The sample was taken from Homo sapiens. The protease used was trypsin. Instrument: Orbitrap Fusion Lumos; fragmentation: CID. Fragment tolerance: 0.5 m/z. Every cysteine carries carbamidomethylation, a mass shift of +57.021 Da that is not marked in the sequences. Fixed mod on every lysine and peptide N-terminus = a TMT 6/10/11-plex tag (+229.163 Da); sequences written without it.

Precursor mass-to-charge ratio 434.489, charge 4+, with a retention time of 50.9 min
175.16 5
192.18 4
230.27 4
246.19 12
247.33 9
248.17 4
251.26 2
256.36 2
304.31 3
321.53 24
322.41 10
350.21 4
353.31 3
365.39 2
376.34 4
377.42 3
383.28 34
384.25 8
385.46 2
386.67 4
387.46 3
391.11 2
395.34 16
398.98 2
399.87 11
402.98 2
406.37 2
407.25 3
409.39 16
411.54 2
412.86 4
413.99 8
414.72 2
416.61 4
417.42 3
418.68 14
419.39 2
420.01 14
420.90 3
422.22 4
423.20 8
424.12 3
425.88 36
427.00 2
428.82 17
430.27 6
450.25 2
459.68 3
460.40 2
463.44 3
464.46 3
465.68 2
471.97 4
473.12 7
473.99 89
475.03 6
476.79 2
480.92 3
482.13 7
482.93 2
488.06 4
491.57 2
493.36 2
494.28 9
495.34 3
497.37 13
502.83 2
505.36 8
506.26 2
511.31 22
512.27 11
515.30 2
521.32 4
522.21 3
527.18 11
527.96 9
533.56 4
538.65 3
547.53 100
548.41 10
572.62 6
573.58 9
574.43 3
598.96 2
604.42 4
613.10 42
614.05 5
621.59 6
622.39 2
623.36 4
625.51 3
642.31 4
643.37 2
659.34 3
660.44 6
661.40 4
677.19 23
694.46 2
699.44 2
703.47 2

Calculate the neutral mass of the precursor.
It is 1733.927 Da, since (m/z − 1.00728) × 4 gives that value.

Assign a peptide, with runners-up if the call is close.
TEKEFMQHAR (near certain, 99%)

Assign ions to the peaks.
* 547.53 = b5(2+)
* 473.99 = b4(2+)
* 613.10 = b6(2+)
* 425.88 = y8(3+)
* 383.28 = y3
* 677.19 = b7(2+)
* 511.31 = y4
* 395.34 = y6(2+)
* 409.39 = b3(2+)
* 246.19 = y2
* 494.28 = y4-NH3
* 384.25 = y3 iso1
* 175.16 = y1
* 642.31 = y5
* 495.34 = y4-NH3 iso1
* 643.37 = y5 iso1

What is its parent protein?
Large ribosomal subunit protein mL45 (MRPL45, Q9BRJ2), residues 52 to 61.

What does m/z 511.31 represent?
The ion y4 accounts for m/z 511.31: the last 4 residues (QHAR), charge 1+.